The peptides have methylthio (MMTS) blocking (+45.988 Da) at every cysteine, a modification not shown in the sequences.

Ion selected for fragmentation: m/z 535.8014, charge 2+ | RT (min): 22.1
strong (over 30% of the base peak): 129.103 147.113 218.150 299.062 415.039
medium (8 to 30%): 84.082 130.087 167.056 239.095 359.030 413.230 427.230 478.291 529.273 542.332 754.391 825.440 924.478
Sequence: DRKEPQVAK
Estimated confidence: 99%
Molecular formula: C45H79N15O15
Calculated monoisotopic mass: 1069.5880 Da
Precursor error: +0.2 ppm
Intensity explained: 48%
Bond coverage: 5 of 8
Protein match: V-type proton ATPase catalytic subunit A (VMA1, P17255)
Location: 537-545
Neutral mass: 1069.588 Da
What each peak is: 129.103 (y1-18) | 147.113 (y1) | 218.150 (y2) | 427.230 (b7^2) | 529.273 (b4) | 542.332 (y5) | 84.082 (immonium K-17) | 924.478 (b8) | 478.291 (y8^2) | 754.391 (b6) | 130.087 (y1-17)

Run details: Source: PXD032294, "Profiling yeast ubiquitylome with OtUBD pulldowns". In terms of species, the sample is from Saccharomyces cerevisiae. Recorded for this sample: material: whole cell lysate, affinity pulldown eluate; medium: YPD; time: mid-exponential phase. Protein cleavage by trypsin. The data come from Q Exactive.